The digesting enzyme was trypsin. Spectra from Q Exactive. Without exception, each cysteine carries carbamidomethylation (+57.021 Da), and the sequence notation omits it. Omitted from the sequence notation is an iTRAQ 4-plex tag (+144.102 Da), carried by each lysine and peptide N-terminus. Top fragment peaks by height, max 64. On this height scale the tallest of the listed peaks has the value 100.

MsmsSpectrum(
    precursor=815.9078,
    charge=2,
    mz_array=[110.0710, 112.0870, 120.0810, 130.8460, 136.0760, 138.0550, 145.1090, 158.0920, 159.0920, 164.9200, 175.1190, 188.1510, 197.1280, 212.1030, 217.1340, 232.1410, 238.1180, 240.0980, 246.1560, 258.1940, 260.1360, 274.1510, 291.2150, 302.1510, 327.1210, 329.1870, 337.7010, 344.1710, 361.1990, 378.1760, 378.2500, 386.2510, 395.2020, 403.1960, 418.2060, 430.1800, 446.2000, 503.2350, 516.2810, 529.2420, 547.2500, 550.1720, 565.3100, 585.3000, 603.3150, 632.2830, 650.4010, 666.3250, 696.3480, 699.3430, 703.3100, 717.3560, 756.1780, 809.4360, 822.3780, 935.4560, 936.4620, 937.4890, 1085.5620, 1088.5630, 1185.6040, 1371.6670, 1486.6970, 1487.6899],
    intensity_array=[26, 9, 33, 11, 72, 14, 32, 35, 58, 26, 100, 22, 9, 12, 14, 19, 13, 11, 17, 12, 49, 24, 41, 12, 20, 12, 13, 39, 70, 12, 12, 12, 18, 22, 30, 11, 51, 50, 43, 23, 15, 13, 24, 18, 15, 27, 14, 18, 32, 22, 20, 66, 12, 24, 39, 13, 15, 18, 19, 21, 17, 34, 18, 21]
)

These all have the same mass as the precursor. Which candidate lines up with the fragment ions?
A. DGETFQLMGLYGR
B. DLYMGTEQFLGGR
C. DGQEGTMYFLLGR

Answer: A (DGETFQLMGLYGR). b and y ions matched: 14 for A, 4 for B and 4 for C.

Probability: 99%
Fragment ions:
* 112.0870 = immonium R-NH3
* 120.0810 = immonium F
* 136.0760 = immonium Y
* 145.1090 = cleaved tag
* 158.0920 = y(1)-NH3
* 175.1190 = y(1)
* 232.1410 = y(2)
* 260.1360 = b(1)
* 302.1510 = internal LMG
* 378.1760 = y(3)-NH3
* 395.2020 = y(3)
* 418.2060 = a(3)
* 446.2000 = b(3)
* 529.2420 = b(4)-H2O
* 547.2500 = b(4)
* 565.3100 = y(5)
* 696.3480 = y(6)
* 809.4360 = y(7)
* 822.3780 = b(6)
* 935.4560 = b(7)
* 936.4620 = b(7) iso1
* 937.4890 = y(8)
* 1185.6040 = y(10)
* 1371.6670 = y(12)